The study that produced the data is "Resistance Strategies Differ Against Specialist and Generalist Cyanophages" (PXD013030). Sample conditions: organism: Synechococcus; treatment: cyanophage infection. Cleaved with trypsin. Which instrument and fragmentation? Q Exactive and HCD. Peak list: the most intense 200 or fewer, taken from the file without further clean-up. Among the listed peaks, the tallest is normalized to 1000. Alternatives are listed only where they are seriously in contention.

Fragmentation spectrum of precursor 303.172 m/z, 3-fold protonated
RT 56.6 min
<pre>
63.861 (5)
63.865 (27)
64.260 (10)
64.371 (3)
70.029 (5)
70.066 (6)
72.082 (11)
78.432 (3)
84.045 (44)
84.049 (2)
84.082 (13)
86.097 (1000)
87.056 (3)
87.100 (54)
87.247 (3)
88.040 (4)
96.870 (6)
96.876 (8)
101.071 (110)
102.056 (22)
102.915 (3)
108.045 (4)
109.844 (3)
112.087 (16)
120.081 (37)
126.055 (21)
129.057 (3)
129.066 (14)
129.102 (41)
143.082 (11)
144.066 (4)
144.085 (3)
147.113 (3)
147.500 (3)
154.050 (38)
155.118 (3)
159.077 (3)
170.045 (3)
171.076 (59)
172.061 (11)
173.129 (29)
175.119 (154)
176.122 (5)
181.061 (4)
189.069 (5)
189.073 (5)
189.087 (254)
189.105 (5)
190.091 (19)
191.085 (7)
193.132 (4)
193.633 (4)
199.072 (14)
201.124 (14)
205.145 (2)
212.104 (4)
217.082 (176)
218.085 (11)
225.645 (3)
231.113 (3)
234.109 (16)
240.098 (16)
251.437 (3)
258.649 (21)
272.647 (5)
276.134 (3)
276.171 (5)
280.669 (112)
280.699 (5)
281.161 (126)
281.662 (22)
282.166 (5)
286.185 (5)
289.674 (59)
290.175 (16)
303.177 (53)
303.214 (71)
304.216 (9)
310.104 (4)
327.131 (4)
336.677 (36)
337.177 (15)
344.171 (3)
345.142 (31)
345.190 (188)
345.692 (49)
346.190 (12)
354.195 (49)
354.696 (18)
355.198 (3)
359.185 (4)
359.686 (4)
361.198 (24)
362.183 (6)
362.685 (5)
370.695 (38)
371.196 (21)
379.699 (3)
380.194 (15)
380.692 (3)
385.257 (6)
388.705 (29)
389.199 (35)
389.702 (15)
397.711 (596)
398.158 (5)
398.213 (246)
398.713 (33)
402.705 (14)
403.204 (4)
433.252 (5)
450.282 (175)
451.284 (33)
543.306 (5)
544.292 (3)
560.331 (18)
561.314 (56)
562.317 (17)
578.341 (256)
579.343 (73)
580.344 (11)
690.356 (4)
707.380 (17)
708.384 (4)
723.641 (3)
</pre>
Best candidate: LSEQFKR (prob. 0.99)
Formula: C40H66N12O12
Calculated mass: 906.4923 Da
Explained intensity: 82%
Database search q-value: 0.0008
Observed mass: 906.494 Da
Order not shown by the fragments: F5-K6
Assigned peaks: 84.045 (Imm-E-H2O), 84.082 (Imm-K-NH3), 86.097 (Imm-L/I), 87.100 (Imm-L/I isotope), 101.071 (Imm-Q), 102.056 (Imm-E), 112.087 (Imm-R-NH3), 120.081 (Imm-F), 173.129 (a2), 175.119 (y1), 176.122 (y1 isotope), 189.087 (internal SE-CO), 190.091 (internal SE-CO isotope), 199.072 (internal SE-H2O), 201.124 (b2), 217.082 (internal SE), 218.085 (internal SE isotope), 225.645 (y3++), 276.134 (internal QF), 276.171 (internal FK), 281.161 (y4-NH3++), 281.662 (y4-NH3++ isotope), 282.166 (y4-NH3++ 2nd isotope), 286.185 (y2-NH3), 289.674 (y4++), 290.175 (y4++ isotope), 327.131 (internal SEQ-H2O), 345.142 (internal SEQ), 345.190 (y5-H2O++), 345.692 (y5-H2O++ isotope), 346.190 (y5-H2O++ 2nd isotope), 354.195 (y5++), 354.696 (y5++ isotope), 355.198 (y5++ 2nd isotope), 388.705 (y6-H2O++), 389.199 (y6-NH3++), 389.702 (y6-NH3++ isotope), 397.711 (y6++), 398.213 (y6++ isotope), 398.713 (y6++ 2nd isotope), 433.252 (y3-NH3), 450.282 (y3), 451.284 (y3 isotope), 560.331 (y4-H2O), 561.314 (y4-NH3), 562.317 (y4-NH3 isotope), 578.341 (y4), 579.343 (y4 isotope), 580.344 (y4 2nd isotope), 690.356 (y5-NH3), 707.380 (y5), 708.384 (y5 isotope)